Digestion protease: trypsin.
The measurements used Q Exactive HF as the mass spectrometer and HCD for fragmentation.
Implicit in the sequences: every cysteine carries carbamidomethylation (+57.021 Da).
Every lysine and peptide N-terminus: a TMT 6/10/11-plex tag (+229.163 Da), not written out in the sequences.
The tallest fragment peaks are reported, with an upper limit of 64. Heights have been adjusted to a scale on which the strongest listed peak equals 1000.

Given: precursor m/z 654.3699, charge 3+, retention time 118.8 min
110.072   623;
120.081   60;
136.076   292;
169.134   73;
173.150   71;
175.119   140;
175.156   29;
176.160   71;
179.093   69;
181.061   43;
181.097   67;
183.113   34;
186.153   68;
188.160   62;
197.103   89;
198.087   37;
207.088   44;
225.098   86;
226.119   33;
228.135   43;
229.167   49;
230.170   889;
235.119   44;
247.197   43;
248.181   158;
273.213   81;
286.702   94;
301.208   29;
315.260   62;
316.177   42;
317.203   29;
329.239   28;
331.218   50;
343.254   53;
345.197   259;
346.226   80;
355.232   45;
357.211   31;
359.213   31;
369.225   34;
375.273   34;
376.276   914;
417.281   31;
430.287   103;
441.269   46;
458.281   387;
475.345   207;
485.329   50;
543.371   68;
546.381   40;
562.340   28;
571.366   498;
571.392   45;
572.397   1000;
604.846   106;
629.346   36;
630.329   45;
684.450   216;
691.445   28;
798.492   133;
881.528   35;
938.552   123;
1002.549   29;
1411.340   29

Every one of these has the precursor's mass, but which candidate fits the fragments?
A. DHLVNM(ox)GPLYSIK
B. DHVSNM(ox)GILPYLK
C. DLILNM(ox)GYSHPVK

Result: C, DLILNM(ox)GYSHPVK.

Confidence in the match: near certain, 99%
Annotated peaks: [(572.40, "y3"), (376.28, "y1"), (230.17, "whole tag"), (110.07, "H immonium"), (571.37, "b3"), (458.28, "b2"), (136.08, "Y immonium"), (345.20, "b1"), (684.45, "b4"), (475.35, "y2"), (798.49, "b5"), (938.55, "b7-CH4SO"), (430.29, "a2"), (286.70, "y3++"), (197.10, "internal SH-CO"), (225.10, "internal SH"), (543.37, "a3"), (630.33, "y9-H2O++"), (355.23, "y4++"), (207.09, "internal SH-H2O"), (235.12, "internal HP"), (228.14, "internal LN"), (881.53, "b6-CH4SO"), (1002.55, "b7"), (317.20, "a1"), (691.45, "y4-H2O")]